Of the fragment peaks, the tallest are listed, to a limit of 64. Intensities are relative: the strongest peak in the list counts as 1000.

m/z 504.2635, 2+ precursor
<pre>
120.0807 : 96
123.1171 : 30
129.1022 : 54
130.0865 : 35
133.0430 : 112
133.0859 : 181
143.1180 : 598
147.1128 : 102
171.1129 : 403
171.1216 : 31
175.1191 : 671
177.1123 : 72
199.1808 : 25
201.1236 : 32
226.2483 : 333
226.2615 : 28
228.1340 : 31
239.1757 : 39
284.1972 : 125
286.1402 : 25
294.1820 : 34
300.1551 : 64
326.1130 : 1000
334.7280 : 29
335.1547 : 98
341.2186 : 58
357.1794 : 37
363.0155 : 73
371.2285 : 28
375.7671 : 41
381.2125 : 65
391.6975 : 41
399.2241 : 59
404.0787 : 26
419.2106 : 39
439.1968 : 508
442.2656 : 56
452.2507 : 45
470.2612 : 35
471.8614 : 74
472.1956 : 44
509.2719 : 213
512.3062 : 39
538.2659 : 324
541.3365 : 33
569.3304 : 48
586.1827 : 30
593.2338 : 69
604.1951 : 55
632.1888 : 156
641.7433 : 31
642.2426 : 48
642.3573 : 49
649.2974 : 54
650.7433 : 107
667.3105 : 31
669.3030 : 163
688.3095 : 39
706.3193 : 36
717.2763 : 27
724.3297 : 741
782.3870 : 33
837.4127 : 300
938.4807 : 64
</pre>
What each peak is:
  175.1191 y1 +R
  326.1130 y2 +C[+47.9847]
  439.1968 y3 +I
  538.2659 y4 +V
  667.3105 y5 +E
  724.3297 y6 +G
  837.4127 y7 +I
  419.2106 y7++
  171.1129 b2 +GL
  284.1972 b3 +I
  341.2186 b4 +G
  470.2612 b5 +E
  569.3304 b6 +V
  649.2974 y5-H2O
  706.3193 y6-H2O
  452.2507 b5-H2O
  143.1180 a2
  442.2656 a5
  541.3365 a6
  286.1402 int GEV
  300.1551 int IGE
  399.2241 int IGEV
Candidate: GLIGEVIC[+47.9847]R
Chance of being right: 90%
Modifications: trioxidation on C8
Monoisotopic mass: 1006.5117 Da
Bond coverage: 7 of 8
From protein: Nucleoside diphosphate kinase 1 (NDK1, P39207)
Order taken from the database: G1-L2

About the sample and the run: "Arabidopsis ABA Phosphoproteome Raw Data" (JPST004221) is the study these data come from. The sample under study is from Arabidopsis thaliana. Digestion was done with trypsin. The instrument in this experiment was Q Exactive; ions were fragmented by HCD.